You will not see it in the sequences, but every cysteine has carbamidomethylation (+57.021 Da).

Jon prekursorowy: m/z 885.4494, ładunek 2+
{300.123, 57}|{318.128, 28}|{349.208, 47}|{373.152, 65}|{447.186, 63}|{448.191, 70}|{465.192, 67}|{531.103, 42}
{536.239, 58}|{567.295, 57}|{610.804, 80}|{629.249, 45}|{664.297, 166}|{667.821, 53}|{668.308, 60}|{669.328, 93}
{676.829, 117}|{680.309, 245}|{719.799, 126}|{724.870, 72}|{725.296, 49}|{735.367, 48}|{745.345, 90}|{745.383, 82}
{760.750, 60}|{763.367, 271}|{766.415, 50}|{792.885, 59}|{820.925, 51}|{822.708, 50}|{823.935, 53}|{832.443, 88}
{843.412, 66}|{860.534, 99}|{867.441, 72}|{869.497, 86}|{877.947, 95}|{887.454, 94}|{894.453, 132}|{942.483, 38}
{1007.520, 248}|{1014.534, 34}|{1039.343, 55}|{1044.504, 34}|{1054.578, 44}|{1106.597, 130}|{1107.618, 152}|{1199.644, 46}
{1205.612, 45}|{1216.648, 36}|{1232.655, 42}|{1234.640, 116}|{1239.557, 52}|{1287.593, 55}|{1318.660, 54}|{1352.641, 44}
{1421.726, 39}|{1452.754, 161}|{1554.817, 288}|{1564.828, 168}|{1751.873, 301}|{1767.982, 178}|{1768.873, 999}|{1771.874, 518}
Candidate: DTTFAQVLK(+86.04)DDTTTK (prob. 90%)
Modifications: hydroxyisobutyrylation on K9
Formula: C76H124N18O30
Source protein: CCR4-NOT transcription complex subunit 9 (Cnot9, Q9JKY0)
Taxon: Mus musculus
Neutral mass: 1768.884 Da
Stretches of unproven order: D1-T3, D11-T12, T13-K15
Peak assignments: 349.21 [y3], 680.31 [y6], 894.45 [y7], 1007.52 [y8], 1106.60 [y9], 1234.64 [y10], 1452.75 [y12], 318.13 [b3], 465.19 [b4], 536.24 [b5], 664.30 [b6], 763.37 [b7], 1205.61 [b10], 1216.65 [y10-H2O], 300.12 [b3-H2O], 447.19 [b4-H2O], 745.35 [b7-H2O], 735.37 [a7]

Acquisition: Taxonomy: Mus musculus. Experimental condition: material: kidney. Protein digestion was performed with trypsin. Mass spectrometer: timsTOF Pro. Fragments with a clear isotope pattern were recalculated as singly charged ions.